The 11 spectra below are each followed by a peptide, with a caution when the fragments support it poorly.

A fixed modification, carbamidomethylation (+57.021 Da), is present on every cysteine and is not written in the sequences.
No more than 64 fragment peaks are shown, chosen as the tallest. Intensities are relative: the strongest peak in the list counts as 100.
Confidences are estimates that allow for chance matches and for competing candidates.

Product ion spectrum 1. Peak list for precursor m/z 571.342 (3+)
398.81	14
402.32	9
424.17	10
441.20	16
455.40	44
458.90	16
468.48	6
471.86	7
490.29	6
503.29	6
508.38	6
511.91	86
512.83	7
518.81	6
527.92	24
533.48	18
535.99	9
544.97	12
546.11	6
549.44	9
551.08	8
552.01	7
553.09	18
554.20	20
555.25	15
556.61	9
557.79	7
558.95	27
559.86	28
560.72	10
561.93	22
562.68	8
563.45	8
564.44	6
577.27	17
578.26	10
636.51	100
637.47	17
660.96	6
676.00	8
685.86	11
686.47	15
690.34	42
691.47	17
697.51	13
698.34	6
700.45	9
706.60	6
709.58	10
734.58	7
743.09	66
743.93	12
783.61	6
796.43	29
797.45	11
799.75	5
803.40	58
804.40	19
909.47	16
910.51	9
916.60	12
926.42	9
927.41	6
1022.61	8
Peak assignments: 577.27 = y5 | 690.34 = y6 +L | 803.40 = y7 +I | 402.32 = y7^2 | 916.60 = y8 +L | 458.90 = y8^2 | 508.38 = y9^2 +V | 796.43 = b9 | 398.81 = b9^2 | 909.47 = b10 +L | 455.40 = b10^2 | 1022.61 = b11 +I | 511.91 = b11^2 | 691.47 = y6+i | 797.45 = b9+i | 804.40 = y7+i | 910.51 = b10+i
Call: KGGLNVGAVLILPEGFK 90%
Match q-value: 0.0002

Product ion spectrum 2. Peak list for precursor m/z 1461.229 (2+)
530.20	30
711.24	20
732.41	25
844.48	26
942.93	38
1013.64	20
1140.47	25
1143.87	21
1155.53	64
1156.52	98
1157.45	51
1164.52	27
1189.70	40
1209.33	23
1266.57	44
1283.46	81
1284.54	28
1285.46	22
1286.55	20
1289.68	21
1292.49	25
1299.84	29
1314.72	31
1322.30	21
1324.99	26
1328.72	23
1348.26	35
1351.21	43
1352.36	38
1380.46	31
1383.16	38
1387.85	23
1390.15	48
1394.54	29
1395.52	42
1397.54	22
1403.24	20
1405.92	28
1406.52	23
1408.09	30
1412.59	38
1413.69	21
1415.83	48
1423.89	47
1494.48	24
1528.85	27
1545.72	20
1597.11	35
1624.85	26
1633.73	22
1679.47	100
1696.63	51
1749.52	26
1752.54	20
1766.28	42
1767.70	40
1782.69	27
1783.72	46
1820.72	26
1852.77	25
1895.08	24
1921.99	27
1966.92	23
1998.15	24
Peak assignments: 530.20 = y4 | 844.48 = y7 +NVT | 1155.53 = y10 +PTI | 1283.46 = y11 +Q | 1895.08 = y17 | 1140.47 = b12 | 1397.54 = b15 +ADA | 1394.54 = y12-NH3 | 711.24 = b8-H2O | 1284.54 = y11+i
Call: GAEGEGDLLGQLADAIQQPTINVTPEER 90%
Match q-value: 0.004
Source protein: Ubiquitin receptor RAD23 (KP509_13G041900, A0A8T2TI85)

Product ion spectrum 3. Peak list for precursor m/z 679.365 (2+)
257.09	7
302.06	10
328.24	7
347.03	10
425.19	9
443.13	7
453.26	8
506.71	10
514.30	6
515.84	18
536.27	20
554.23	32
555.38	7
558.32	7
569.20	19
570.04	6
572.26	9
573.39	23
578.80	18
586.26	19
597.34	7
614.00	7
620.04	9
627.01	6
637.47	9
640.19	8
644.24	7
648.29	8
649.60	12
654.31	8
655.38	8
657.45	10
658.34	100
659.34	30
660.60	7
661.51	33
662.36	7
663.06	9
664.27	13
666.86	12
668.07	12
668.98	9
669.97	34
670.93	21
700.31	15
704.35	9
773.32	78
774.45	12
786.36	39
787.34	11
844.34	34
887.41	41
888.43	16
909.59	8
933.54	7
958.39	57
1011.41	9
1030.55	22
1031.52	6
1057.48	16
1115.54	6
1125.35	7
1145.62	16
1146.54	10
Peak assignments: 347.03 = y3 +VTK | 658.34 = y6 +PDV | 786.36 = y7 +Q | 887.41 = y8 +T | 1115.54 = y10 +DL | 558.32 = y10^2 | 572.26 = b5 | 700.31 = b6 +Q | 1011.41 = b9 +PDV | 640.19 = y6-H2O | 453.26 = b4-H2O | 554.23 = b5-H2O | 443.13 = a4 | 669.97 = precursor-H2O^2 | 555.38 = b5-H2O+i | 659.34 = y6+i | 787.34 = y7+i | 888.43 = y8+i
Call: ELDLTQPDVVTK 90%
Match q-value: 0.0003
Source protein: ERBB-3 BINDING PROTEIN 1 (KP509_06G082300, A0A8T2UPR5)

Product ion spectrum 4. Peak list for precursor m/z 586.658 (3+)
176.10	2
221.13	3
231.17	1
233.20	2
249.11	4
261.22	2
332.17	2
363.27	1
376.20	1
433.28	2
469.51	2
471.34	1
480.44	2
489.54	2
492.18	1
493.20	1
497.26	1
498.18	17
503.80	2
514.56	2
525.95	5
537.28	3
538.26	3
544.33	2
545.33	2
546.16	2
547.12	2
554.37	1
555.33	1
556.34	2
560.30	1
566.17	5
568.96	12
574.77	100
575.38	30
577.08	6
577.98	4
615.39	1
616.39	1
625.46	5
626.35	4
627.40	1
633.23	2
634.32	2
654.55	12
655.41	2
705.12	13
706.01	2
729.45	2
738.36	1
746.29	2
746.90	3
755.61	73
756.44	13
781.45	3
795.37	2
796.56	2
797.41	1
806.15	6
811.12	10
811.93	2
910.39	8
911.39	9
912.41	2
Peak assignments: 781.45 = y7 | 469.51 = y8^2 +R | 525.95 = y9^2 +L | 575.38 = y10^2 +V | 654.55 = y12^2 +GT | 705.12 = y13^2 +T | 755.61 = y14^2 +T | 806.15 = y15^2 +T | 249.11 = b2 +FT | 498.18 = y14-H2O^3 | 221.13 = a2
Call: FTTTGTVLRPGFIYGK 99%
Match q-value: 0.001
Source protein: NAD(P)-binding domain-containing protein (KP509_02G093000, A0A8T2VGU6)

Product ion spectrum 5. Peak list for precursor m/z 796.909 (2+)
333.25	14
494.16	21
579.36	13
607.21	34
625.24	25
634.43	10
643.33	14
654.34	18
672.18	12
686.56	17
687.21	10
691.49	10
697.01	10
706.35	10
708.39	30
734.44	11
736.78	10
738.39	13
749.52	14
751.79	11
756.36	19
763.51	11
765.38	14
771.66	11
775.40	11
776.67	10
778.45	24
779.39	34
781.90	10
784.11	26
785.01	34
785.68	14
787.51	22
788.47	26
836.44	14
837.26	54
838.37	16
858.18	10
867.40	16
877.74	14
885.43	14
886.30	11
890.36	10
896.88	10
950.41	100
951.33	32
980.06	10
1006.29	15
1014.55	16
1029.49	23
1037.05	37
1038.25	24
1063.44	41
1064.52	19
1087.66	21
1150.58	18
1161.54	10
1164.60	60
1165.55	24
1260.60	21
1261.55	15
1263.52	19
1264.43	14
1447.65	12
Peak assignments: 333.25 = y3 +GEK | 579.36 = y5 +FV | 708.39 = y6 +E | 837.26 = y7 +E | 950.41 = y8 +I | 1063.44 = y9 +I | 1164.60 = y10 +T | 1263.52 = y11 +V | 697.01 = y12^2 +E | 643.33 = b6 | 756.36 = b7 +I | 885.43 = b8 +E | 1014.55 = b9 +E | 1161.54 = b10 +F | 1260.60 = b11 +V | 625.24 = b6-H2O | 738.39 = b7-H2O | 867.40 = b8-H2O | 838.37 = y7+i | 951.33 = y8+i | 1064.52 = y9+i | 1165.55 = y10+i | 1261.55 = b11+i | 1264.43 = y11+i
Call: EAEVTIIEEFVGEK 99%
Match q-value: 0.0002
Source protein: Uncharacterized protein (KP509_04G082400, A0A8T2UUV7)

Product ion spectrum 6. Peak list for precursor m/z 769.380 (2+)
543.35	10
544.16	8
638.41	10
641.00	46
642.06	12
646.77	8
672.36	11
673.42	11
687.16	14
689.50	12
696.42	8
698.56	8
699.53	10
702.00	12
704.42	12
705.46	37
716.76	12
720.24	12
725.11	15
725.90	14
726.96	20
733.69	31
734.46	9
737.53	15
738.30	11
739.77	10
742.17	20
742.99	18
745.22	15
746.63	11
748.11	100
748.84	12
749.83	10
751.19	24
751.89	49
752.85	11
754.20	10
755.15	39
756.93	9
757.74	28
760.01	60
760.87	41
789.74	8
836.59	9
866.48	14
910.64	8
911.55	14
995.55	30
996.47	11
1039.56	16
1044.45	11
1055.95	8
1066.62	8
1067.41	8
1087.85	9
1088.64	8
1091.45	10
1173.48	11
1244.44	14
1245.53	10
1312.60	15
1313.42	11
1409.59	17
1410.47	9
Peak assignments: 866.48 = y8 | 995.55 = y9 +E | 1312.60 = y12 +SDD | 1409.59 = y13 +P | 705.46 = y13^2 | 543.35 = b5 | 672.36 = b6 +E | 1173.48 = b11 | 760.01 = precursor-H2O^2 | 996.47 = y9+i | 1313.42 = y12+i | 1410.47 = y13+i
Call: KPSDDEPFSGLAFK 99%
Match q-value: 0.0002
Source protein: Elongation factor G, chloroplastic (KP509_30G070700, A0A8T2R4L1)

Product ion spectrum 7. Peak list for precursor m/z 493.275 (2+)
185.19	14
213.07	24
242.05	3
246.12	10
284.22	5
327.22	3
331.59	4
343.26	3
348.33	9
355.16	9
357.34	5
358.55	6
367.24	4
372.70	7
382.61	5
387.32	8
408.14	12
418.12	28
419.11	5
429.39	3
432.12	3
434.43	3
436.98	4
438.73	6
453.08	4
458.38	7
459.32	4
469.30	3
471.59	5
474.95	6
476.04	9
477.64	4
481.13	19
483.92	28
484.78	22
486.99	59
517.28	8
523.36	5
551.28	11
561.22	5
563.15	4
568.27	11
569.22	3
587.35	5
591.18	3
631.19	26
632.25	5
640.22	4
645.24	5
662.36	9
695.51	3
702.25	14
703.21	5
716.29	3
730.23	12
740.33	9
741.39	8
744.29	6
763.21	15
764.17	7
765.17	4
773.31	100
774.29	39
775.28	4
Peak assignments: 246.12 = y2 +AR | 418.12 = y4 +GD | 517.28 = y5 +V | 631.19 = y6 +N | 702.25 = y7 +A | 773.31 = y8 +A | 387.32 = y8^2 | 213.07 = b2 +LV | 284.22 = b3 +A | 355.16 = b4 +A | 469.30 = b5 +N | 568.27 = b6 +V | 740.33 = b8 +GD | 551.28 = b6-NH3 | 185.19 = a2 | 327.22 = a4 | 419.11 = y4+i | 569.22 = b6+i | 632.25 = y6+i | 703.21 = y7+i | 774.29 = y8+i
Call: LVAANVGDAR 99%
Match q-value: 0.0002
Source protein: protein-serine/threonine phosphatase (KP509_12G034500, A0A8T2TR18)

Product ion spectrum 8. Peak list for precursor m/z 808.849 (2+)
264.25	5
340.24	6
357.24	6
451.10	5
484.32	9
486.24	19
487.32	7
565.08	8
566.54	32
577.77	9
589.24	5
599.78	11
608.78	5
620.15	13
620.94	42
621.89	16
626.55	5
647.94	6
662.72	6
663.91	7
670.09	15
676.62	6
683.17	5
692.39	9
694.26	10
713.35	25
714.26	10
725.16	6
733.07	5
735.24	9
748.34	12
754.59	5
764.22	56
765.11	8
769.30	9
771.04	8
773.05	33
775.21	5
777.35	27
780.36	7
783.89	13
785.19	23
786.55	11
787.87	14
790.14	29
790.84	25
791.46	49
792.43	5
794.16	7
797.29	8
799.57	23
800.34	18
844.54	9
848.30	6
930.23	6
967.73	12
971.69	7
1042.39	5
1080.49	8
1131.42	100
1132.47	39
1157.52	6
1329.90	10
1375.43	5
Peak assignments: 848.30 = y7 | 1131.42 = y10 +PGE | 566.54 = y10^2 | 357.24 = b3 +LEN | 486.24 = b4 +E | 769.30 = b7 +PGE | 451.10 = y4-NH3 | 340.24 = b3-NH3 | 565.08 = b5-H2O | 487.32 = b4+i | 1132.47 = y10+i
Call: LENEPGECYGSYAK 60%; something unlisted 40%

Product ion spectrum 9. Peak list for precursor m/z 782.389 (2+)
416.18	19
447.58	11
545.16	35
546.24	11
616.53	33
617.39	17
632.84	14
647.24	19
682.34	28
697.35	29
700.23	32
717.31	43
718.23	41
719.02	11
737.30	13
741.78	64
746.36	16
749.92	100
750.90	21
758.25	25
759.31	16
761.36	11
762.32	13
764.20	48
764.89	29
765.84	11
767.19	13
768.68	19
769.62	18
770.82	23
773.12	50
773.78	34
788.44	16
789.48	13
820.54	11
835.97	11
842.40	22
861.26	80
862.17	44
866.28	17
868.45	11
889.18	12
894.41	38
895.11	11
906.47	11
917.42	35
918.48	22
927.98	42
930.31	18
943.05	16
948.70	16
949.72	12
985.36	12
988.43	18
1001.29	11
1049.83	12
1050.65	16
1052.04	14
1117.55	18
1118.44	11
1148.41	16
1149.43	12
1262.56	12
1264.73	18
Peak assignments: 416.18 = y3 +LQR | 545.16 = y4 +E | 717.31 = y6 +TA | 788.44 = y7 +A | 917.42 = y8 +E | 988.43 = y9 +A | 1117.55 = y10 +E | 632.84 = y11^2 +M(ox) | 682.34 = y12^2 +V | 647.24 = b6 | 1148.41 = b11 | 758.25 = b7-H2O | 930.31 = b9-H2O | 773.12 = precursor-H2O^2 | 546.24 = y4+i | 918.48 = y8+i | 1118.44 = y10+i | 1149.43 = b11+i
Call: SLVM(ox)EAEATAELQR 99%
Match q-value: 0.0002
Source protein: Alanine--tRNA ligase (KP509_17G026800, A0A8T2SWV6)

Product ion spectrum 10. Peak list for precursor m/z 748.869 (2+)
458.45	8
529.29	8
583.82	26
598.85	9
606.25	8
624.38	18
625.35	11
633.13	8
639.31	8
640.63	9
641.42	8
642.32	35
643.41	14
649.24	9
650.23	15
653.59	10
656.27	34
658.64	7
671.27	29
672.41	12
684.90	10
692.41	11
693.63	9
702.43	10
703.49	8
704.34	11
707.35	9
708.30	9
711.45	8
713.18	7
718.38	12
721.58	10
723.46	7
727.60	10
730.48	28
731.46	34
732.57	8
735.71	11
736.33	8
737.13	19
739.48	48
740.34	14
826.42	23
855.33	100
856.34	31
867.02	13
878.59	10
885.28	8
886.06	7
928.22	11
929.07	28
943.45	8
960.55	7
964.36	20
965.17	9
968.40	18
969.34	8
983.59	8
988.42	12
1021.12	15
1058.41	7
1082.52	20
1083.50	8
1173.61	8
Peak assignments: 671.27 = y6 | 855.33 = y8 +PS | 968.40 = y9 +L | 1082.52 = y10 +N | 529.29 = b5 | 642.32 = b6 +L | 739.48 = b7 +P | 826.42 = b8 +S | 1173.61 = b11 +PSY | 624.38 = b6-H2O | 643.41 = b6+i | 672.41 = y6+i | 740.34 = b7+i | 856.34 = y8+i | 969.34 = y9+i | 1083.50 = y10+i
Call: TTVINLPSPSYTM(ox)G 90%
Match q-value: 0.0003
Source protein: NADP-dependent glyceraldehyde-3-phosphate dehydrogenase (KP509_10G088600, A0A8T2U1G0)

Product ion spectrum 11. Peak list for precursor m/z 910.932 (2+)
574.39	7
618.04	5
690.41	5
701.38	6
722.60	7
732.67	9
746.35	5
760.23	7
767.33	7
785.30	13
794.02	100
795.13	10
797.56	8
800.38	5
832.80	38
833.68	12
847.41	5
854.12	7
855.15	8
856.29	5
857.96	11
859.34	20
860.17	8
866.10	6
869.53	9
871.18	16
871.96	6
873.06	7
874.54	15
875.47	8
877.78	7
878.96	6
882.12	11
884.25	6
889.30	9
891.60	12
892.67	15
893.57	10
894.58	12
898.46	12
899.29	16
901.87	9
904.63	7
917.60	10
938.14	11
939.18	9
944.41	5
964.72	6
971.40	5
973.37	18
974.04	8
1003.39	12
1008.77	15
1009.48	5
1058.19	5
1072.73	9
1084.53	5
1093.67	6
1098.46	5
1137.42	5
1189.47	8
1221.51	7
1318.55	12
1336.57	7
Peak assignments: 574.39 = y6 | 746.35 = y8 +GD | 1003.39 = y11 +VAS | 1189.47 = y12 +W | 794.02 = y16^2 | 917.60 = b8 | 800.38 = b7-H2O | 899.29 = b8-H2O | 971.40 = b9-NH3 | 889.30 = a8 | 1318.55 = y13 or b13 | 901.87 = precursor-H2O^2
Call: FSPNGEWVASGDAAGTVR 90%
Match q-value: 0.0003
Source protein: Actin-interacting protein 1-2 (KP509_03G102300, A0A8T2V6Q8)

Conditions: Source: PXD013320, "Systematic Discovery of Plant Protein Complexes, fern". The analysed material came from Ceratopteris richardii. Enzyme: trypsin. Instrument of acquisition: Orbitrap Fusion. Fragment masses are of low resolution, good to about 0.5 m/z.